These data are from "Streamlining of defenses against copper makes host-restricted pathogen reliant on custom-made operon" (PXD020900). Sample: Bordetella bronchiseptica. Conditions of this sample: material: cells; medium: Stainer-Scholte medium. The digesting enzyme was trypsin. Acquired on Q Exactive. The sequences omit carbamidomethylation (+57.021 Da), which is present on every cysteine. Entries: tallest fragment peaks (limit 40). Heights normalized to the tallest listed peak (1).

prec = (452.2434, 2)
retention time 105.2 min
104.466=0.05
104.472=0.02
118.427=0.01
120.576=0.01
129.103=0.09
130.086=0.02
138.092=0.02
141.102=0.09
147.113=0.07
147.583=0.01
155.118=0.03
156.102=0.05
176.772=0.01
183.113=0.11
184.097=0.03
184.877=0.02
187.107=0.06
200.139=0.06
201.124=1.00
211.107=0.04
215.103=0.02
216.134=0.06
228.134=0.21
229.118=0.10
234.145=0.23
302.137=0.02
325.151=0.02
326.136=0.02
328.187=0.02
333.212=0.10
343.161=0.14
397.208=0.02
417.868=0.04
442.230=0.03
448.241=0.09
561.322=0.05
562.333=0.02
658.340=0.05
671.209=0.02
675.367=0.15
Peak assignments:
147.11: y1 +K
234.15: y2 +S
333.21: y3 +V
448.24: y4 +D
561.32: y5 +L
675.37: y6 +N
229.12: b2 +DL
343.16: b3 +N
129.10: y1-H2O
130.09: y1-NH3
216.13: y2-H2O
658.34: y6-NH3
211.11: b2-H2O
325.15: b3-H2O
326.14: b3-NH3
201.12: a2
187.11: int(VS)
200.14: int(LN-CO)
215.10: int(DV)
228.13: int(LN)
302.14: int(DVS)
328.19: int(LDV)
442.23: int(NLDV)
Candidate sequences:
* DLNLDVSK, 0.99
Elemental formula: C38H66N10O15
Calculated monoisotopic mass: 902.4709 Da
Error: +1.5 ppm
Matched intensity: 82%
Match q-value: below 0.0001
Organism: Bordetella bronchiseptica